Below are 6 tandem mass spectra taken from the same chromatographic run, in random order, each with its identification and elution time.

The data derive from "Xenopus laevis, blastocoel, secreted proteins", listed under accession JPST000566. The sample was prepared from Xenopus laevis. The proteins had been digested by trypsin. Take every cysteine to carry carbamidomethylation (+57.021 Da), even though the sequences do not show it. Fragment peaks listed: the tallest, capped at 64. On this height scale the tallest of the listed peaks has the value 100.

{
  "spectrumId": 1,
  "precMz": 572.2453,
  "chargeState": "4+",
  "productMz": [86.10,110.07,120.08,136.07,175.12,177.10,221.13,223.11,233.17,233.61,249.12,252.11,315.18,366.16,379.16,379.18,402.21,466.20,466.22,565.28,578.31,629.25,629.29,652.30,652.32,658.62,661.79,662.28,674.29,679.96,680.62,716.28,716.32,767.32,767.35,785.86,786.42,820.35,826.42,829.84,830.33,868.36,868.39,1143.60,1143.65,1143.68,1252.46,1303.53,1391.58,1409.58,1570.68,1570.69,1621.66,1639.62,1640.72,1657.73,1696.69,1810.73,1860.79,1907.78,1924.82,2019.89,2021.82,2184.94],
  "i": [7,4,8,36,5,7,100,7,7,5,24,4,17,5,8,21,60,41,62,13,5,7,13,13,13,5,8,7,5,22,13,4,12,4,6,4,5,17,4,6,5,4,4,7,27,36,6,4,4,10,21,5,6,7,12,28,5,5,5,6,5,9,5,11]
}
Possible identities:
#1 TFINNHVAHCCTDSYSGM(ox)R, 0.99
Interpreted peaks: immonium L/I 86.10, immonium H 110.07, immonium F 120.08, immonium Y 136.07, y1 175.12, a2 221.13, y4 2+ 233.61, b2 249.12, y3-CH4SO 315.18, internal-NNH 366.16, y3 379.18, y4-CH4SO 402.21, y4 466.20, y5-CH4SO 565.28, y5 629.29, y6-CH4SO 652.32, y17 3+ 679.96, y6 716.32, y7-CH4SO 767.35, b13 2+ 785.86, b14-H2O 2+ 820.35, b7 826.42, y8-CH4SO 868.39, y10 1252.46, b13 1570.68, b14-H2O 1639.62, b14-NH3 1640.72, b14 1657.73, y14 1696.69, y15 1810.73, y16-CH4SO 1860.79, b16 1907.78, y16 1924.82, y17-H2O 2019.89, y18 2184.94
Recorded at 132.8 min

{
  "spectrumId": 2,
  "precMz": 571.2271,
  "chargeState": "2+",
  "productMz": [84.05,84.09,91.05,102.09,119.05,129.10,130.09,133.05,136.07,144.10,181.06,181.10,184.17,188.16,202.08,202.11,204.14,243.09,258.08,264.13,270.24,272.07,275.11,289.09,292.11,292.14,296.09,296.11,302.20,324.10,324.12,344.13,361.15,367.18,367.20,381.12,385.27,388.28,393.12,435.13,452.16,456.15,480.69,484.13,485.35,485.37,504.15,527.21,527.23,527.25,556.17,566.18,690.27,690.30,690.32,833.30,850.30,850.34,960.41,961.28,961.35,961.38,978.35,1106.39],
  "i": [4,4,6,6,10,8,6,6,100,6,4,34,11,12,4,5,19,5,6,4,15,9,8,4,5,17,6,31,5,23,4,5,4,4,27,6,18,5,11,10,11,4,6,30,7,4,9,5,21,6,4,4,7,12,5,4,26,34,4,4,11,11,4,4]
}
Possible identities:
#1 YQCYCYGK, 0.99
Interpreted peaks: immonium Q-NH3 84.05, y1-H2O 129.10, y1-NH3 130.09, immonium C(cam) 133.05, immonium Y 136.07, y2 204.14, b2-NH3 275.11, b2 292.14, internal-CY-CO 296.11, internal-CY 324.10, y3 367.20, internal-CYG 381.12, b3-NH3 435.13, b3 452.16, internal-CYC 484.13, y4 527.23, y5 690.30, y6-NH3 833.30, y6 850.34, y7-NH3 961.35
Recorded at 127.3 min

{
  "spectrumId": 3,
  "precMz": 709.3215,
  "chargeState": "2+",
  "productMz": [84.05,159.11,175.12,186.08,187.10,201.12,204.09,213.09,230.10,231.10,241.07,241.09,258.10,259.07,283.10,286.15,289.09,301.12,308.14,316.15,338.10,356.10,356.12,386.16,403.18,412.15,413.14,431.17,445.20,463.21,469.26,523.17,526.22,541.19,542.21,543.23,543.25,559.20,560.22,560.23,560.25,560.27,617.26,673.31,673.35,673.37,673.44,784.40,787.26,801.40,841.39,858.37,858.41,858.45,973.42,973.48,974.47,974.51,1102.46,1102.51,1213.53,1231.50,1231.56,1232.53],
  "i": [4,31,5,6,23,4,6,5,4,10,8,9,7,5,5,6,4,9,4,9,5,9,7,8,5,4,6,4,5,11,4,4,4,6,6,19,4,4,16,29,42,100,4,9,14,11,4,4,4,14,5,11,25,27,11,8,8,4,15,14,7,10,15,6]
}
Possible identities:
#1 SVEEDGQLPCQR, 0.90
Interpreted peaks: immonium E-H2O 84.05, a2 159.11, y1 175.12, internal-GQ 186.08, b2 187.10, y2-NH3 286.15, internal-CQ 289.09, internal-DGQ 301.12, b3 316.15, internal-PCQ 386.16, b4 445.20, y3 463.21, b5-H2O 542.21, y4-NH3 543.23, b5 560.22, y4 560.27, b6 617.26, y5 673.35, y6-NH3 784.40, y6 801.40, y7-NH3 841.39, b8 858.37, y7 858.41, y8 973.48, y9 1102.51, y10-H2O 1213.53, y10 1231.56
Recorded at 131.9 min

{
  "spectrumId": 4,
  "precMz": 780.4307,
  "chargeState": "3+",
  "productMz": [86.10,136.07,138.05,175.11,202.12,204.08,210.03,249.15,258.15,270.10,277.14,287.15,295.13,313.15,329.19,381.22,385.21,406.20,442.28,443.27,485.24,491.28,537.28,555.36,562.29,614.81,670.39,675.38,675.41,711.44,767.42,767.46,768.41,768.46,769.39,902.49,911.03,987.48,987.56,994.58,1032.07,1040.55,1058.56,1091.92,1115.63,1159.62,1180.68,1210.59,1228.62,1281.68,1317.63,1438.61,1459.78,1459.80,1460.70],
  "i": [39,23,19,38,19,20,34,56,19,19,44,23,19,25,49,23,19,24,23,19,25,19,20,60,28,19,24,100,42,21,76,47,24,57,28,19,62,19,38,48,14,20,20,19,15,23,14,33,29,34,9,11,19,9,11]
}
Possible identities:
#1 RYLELPNTATSVNIPDLLPGR, 0.99
Interpreted peaks: immonium L/I 86.10, immonium Y 136.07, y1 175.11, internal-PNT 313.15, y3 329.19, internal-YLE 406.20, y4 442.28, internal-PNTAT 485.24, y5 555.36, b4 562.29, b11-H2O 2+ 614.81, y6 670.39, b5 675.38, y7 767.42, b8 987.56, y9 994.58, b9-H2O 1040.55, b9 1058.56, b10 1159.62, y11 1180.68, b11-H2O 1228.62, y12 1281.68, b13 1459.78
Recorded at 158.1 min

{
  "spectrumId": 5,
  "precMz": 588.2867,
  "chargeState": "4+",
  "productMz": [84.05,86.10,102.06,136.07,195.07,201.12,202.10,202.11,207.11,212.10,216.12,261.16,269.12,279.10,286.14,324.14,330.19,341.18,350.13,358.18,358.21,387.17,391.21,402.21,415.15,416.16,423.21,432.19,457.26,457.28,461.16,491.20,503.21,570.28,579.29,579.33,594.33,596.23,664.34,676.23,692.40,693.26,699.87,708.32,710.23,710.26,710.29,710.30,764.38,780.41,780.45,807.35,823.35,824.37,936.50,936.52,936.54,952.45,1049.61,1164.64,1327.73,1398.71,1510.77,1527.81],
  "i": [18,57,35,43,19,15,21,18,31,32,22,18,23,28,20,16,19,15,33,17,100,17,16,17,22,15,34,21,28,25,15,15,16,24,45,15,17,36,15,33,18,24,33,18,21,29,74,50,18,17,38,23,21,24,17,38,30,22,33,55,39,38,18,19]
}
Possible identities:
#1 NPGYYDIEAYDLGVWHVPNK, 0.99
Interpreted peaks: immonium E-H2O 84.05, immonium L/I 86.10, immonium E 102.06, immonium Y 136.07, b2-NH3 195.07, b2 212.10, y2 261.16, b3 269.12, internal-YD 279.10, internal-DLG 286.14, internal-WH 324.14, y3-NH3 341.18, internal-AYD 350.13, y3 358.21, b4-NH3 415.15, internal-VWH 423.21, b4 432.19, y4 457.28, y5 594.33, internal-PGYYD 596.23, y11 2+ 664.34, b6-NH3 693.26, y12 2+ 699.87, b6 710.29, y13 2+ 764.38, y6 780.41, b7 823.35, y8 936.50, y9 1049.61, y10 1164.64, y11 1327.73, y12 1398.71, y13-NH3 1510.77, y13 1527.81
Recorded at 157.5 min

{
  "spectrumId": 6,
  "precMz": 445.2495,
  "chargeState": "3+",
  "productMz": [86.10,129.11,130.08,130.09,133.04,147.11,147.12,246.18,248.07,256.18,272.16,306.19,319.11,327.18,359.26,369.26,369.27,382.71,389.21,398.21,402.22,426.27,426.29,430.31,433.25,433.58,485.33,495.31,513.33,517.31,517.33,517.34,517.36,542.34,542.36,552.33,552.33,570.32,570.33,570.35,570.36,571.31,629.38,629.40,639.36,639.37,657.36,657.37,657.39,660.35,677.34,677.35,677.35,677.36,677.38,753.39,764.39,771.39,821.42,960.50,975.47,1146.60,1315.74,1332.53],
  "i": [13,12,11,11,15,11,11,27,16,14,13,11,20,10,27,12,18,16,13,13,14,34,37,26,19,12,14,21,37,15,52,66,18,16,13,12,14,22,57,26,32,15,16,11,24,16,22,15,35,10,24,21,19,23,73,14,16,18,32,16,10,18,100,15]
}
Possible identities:
#1 RVLGSGSCSALVK, 0.99
Interpreted peaks: immonium L/I 86.10, y1-H2O 129.11, y1-NH3 130.09, immonium C(cam) 133.04, y1 147.11, y2 246.18, b2 256.18, internal-SAL 272.16, internal-CSA 319.11, y3 359.26, b3 369.26, y7 2+ 382.71, y8-H2O 2+ 402.22, b4 426.29, y4 430.31, a5 485.33, b5-H2O 495.31, b5 513.33, y5 517.33, a6 542.34, b6-H2O 552.33, b6 570.33, a7 629.38, b7-H2O 639.36, b7 657.37, y6-NH3 660.35, y6 677.36, y7 764.39, y8 821.42, b10 975.47
Recorded at 126.2 min